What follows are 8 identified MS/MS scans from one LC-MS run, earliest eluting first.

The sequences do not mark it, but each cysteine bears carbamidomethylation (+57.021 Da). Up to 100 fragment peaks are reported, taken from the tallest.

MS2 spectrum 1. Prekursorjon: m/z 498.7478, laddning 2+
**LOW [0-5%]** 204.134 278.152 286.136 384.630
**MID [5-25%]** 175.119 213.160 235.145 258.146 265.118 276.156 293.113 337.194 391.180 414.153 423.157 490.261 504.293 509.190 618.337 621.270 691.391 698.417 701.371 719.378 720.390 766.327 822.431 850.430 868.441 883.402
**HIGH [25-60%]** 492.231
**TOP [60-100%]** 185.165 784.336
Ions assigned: 276.156 -> y2 | 391.180 -> y3 | 492.231 -> y4 | 621.270 -> y5 | 784.336 -> y6 | 883.402 -> y7 | 213.160 -> b2 | 258.146 -> y2-H2O | 766.327 -> y6-H2O | 185.165 -> a2 | 265.118 -> internal YE-CO | 293.113 -> internal YE | 509.190 -> internal YETD
Rank 1: IVYETDEK
Conf.: 99%
Other candidates: none found

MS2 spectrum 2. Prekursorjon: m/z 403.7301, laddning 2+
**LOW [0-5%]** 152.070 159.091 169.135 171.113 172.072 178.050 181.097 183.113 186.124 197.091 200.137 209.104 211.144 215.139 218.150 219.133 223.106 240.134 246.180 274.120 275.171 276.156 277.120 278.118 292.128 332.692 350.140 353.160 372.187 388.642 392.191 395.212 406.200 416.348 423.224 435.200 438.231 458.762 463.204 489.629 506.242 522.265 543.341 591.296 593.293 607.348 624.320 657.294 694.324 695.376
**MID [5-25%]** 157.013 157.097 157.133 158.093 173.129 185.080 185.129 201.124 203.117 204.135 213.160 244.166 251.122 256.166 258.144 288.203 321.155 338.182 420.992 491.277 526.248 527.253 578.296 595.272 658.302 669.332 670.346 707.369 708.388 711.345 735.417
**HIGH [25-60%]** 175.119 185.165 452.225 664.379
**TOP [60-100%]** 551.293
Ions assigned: 175.119 -> y1 | 338.182 -> y2 | 452.225 -> y3 | 551.293 -> y4 | 664.379 -> y5 | 332.692 -> y5^2 | 735.417 -> y6 | 256.166 -> b3 | 158.093 -> y1-NH3 | 321.155 -> y2-NH3 | 435.200 -> y3-NH3 | 395.212 -> prec-NH3^2 | 157.133 -> internal AI-CO | 185.129 -> internal AI | 185.165 -> internal IV-CO | 213.160 -> internal IV
Rank 1: AAIVNYR
Conf.: 99%
Other candidates: none found

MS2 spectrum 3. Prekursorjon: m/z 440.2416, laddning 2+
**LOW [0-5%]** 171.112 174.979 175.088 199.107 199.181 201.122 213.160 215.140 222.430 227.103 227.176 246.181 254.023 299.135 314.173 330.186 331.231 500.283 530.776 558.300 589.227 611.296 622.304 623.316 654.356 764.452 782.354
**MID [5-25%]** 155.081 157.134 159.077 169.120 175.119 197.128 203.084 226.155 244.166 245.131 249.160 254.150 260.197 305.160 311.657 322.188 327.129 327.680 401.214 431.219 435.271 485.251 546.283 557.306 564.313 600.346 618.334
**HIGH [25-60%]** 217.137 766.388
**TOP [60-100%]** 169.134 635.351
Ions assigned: 175.119 -> y1 | 322.188 -> y2 | 435.271 -> y3 | 564.313 -> y4 | 635.351 -> y5 | 766.388 -> y6 | 245.131 -> b2 | 558.300 -> b5 | 305.160 -> y2-NH3 | 217.137 -> a2 | 175.088 -> internal MA-CO | 203.084 -> internal MA | 314.173 -> internal AEI
Rank 1: LMAEIFR
Conf.: 99%
Other candidates: none found

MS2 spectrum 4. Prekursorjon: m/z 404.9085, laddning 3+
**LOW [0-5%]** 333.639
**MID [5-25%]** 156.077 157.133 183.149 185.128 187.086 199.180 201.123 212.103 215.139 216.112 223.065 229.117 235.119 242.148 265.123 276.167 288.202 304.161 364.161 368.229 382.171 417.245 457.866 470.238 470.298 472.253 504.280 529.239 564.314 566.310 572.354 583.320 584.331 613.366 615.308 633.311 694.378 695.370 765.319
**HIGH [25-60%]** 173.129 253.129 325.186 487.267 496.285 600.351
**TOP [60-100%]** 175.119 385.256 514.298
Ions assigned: 175.119 -> y1 | 288.202 -> y2 | 385.256 -> y3 | 514.298 -> y4 | 613.366 -> y5 | 276.167 -> b2 | 487.267 -> b4 | 600.351 -> b5 | 368.229 -> y3-NH3 | 496.285 -> y4-H2O | 470.238 -> b4-NH3 | 583.320 -> b5-NH3 | 572.354 -> a5 | 201.123 -> internal VE-CO | 212.103 -> internal PN | 229.117 -> internal VE | 325.186 -> internal PNL | 472.253 -> internal FPNL
Rank 1: KFPNLVEPLR
Conf.: 99%
Other candidates: none found

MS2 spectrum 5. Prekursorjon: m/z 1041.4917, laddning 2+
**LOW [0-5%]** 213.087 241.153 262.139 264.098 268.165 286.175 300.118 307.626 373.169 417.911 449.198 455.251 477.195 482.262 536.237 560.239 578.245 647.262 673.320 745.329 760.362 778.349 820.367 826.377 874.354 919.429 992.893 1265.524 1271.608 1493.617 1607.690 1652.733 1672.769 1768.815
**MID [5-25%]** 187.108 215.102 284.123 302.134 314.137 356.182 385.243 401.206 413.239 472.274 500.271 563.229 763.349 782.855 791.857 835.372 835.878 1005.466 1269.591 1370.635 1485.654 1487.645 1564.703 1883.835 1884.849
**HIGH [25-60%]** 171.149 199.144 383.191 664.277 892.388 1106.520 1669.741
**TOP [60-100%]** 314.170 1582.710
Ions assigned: 262.139 -> y2 | 563.229 -> y5 | 664.277 -> y6 | 763.349 -> y7 | 892.388 -> y8 | 1005.466 -> y9 | 1106.520 -> y10 | 1269.591 -> y11 | 1370.635 -> y12 | 1485.654 -> y13 | 1582.710 -> y14 | 791.857 -> y14^2 | 1669.741 -> y15 | 835.372 -> y15^2 | 1768.815 -> y16 | 1883.835 -> y17 | 199.144 -> b2 | 314.170 -> b3 | 413.239 -> b4 | 500.271 -> b5 | 373.169 -> y3-H2O | 745.329 -> y7-H2O | 1564.703 -> y14-H2O | 782.855 -> y14-H2O^2 | 482.262 -> b5-H2O | 171.149 -> a2 | 286.175 -> a3 | 385.243 -> a4 | 472.274 -> a5 | 187.108 -> internal VS | 213.087 -> internal PD | 215.102 -> internal VD | 284.123 -> internal DVS-H2O | 300.118 -> internal SPD | 302.134 -> internal DVS | 314.137 -> internal PDT | 477.195 -> internal PDTY | 578.245 -> internal PDTYT | 835.878 -> y15^2 13C | 1884.849 -> y17 13C
Rank 1: VVDVSPDTYTIEVTGDEDK
Conf.: 99%
Other candidates: none found

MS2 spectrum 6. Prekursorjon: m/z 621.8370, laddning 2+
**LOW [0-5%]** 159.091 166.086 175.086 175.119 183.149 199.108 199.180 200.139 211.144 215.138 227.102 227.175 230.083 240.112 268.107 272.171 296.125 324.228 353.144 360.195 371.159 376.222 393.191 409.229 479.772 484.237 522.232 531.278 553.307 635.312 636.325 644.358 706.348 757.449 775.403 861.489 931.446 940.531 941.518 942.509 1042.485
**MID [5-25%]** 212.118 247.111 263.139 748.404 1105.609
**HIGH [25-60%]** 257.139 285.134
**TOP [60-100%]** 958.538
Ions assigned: 175.119 -> y1 | 393.191 -> y3 | 522.232 -> y4 | 635.312 -> y5 | 748.404 -> y6 | 861.489 -> y7 | 958.538 -> y8 | 479.772 -> y8^2 | 1105.609 -> y9 | 553.307 -> y9^2 | 285.134 -> b2 | 940.531 -> y8-H2O | 941.518 -> y8-NH3 | 257.139 -> a2 | 183.149 -> internal PL-CO | 199.180 -> internal LL-CO | 211.144 -> internal PL | 227.175 -> internal LL | 324.228 -> internal PLL
Rank 1: HFPLLLESMR
Conf.: 99%
Other candidates: none found

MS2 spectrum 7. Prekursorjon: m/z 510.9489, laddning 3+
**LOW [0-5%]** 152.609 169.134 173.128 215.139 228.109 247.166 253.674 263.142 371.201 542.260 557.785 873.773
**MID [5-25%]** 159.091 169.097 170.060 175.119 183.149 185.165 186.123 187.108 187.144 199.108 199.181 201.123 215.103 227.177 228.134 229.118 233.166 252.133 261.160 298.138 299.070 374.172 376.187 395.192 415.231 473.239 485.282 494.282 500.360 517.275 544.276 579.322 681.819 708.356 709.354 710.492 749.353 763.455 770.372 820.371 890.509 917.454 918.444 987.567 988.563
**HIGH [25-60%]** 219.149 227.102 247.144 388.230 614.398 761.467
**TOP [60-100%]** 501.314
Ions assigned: 175.119 -> y1 | 388.230 -> y3 | 501.314 -> y4 | 614.398 -> y5 | 761.467 -> y6 | 890.509 -> y7 | 987.567 -> y8 | 494.282 -> y8^2 | 247.144 -> b2 | 376.187 -> b3 | 473.239 -> b4 | 544.276 -> b5 | 770.372 -> b7 | 371.201 -> y3-NH3 | 485.282 -> y8-H2O^2 | 219.149 -> a2 | 169.097 -> internal PA | 199.108 -> internal EP-CO | 199.181 -> internal LI-CO | 201.123 -> internal VE-CO | 227.102 -> internal EP | 227.177 -> internal LI | 228.134 -> internal IN | 229.118 -> internal VE | 233.166 -> internal FL-CO | 261.160 -> internal FL | 298.138 -> internal EPA | 374.172 -> internal PEF | 395.192 -> internal EPAP | 542.260 -> internal PAPEF | 988.563 -> y8 13C
Rank 1: FVEPAPEFLINVR
Conf.: 99%
Other candidates: none found

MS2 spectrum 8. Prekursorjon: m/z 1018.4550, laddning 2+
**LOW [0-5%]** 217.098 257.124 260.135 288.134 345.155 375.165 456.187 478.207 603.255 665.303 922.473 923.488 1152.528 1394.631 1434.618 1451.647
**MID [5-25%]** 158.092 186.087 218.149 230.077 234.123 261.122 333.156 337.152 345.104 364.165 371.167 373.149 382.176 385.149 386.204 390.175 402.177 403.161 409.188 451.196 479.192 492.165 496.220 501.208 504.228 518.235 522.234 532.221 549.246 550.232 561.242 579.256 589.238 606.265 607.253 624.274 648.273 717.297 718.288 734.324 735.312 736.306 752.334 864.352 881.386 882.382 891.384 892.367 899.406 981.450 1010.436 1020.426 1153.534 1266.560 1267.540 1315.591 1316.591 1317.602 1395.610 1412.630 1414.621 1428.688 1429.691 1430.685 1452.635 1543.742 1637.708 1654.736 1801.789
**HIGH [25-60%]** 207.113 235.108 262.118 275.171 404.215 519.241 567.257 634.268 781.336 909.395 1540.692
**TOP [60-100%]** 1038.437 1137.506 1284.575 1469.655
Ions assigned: 218.149 -> y2 | 275.171 -> y3 | 404.215 -> y4 | 519.241 -> y5 | 634.268 -> y6 | 781.336 -> y7 | 909.395 -> y8 | 1038.437 -> y9 | 1137.506 -> y10 | 1284.575 -> y11 | 1412.630 -> y12 | 1469.655 -> y13 | 1540.692 -> y14 | 1654.736 -> y15 | 1801.789 -> y16 | 235.108 -> b2 | 382.176 -> b3 | 496.220 -> b4 | 567.257 -> b5 | 624.274 -> b6 | 752.334 -> b7 | 899.406 -> b8 | 386.204 -> y4-H2O | 891.384 -> y8-H2O | 892.367 -> y8-NH3 | 1020.426 -> y9-H2O | 1266.560 -> y11-H2O | 1267.540 -> y11-NH3 | 1394.631 -> y12-H2O | 1395.610 -> y12-NH3 | 1451.647 -> y13-H2O | 1452.635 -> y13-NH3 | 1637.708 -> y15-NH3 | 217.098 -> b2-H2O | 364.165 -> b3-H2O | 478.207 -> b4-H2O | 479.192 -> b4-NH3 | 549.246 -> b5-H2O | 550.232 -> b5-NH3 | 606.265 -> b6-H2O | 607.253 -> b6-NH3 | 734.324 -> b7-H2O | 735.312 -> b7-NH3 | 881.386 -> b8-H2O | 882.382 -> b8-NH3 | 981.450 -> b9-NH3 | 207.113 -> a2 | 158.092 -> internal NA-CO | 186.087 -> internal NA | 234.123 -> internal FN-CO | 257.124 -> internal AGQ | 262.118 -> internal FN | 333.156 -> internal FNA | 371.167 -> internal NAGQ | 390.175 -> internal FNAG | 409.188 -> internal FFN
Rank 1: SFFNAGQFVEQFDDEGAK
Conf.: 99%
Other candidates: none found

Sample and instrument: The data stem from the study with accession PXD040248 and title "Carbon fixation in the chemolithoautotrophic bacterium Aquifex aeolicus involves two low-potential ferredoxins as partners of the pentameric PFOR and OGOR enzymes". The sample analysed here came from Aquifex aeolicus. Recorded for this sample: strain: VF5; material: cells; medium: SME mineral medium with thiosulfate under H2/CO2; time: late exponential phase; extract: total protein extract (5% SDS), S-Trap digestion. Proteolysis was carried out with trypsin. Instrument = Q Exactive; fragmentation = HCD.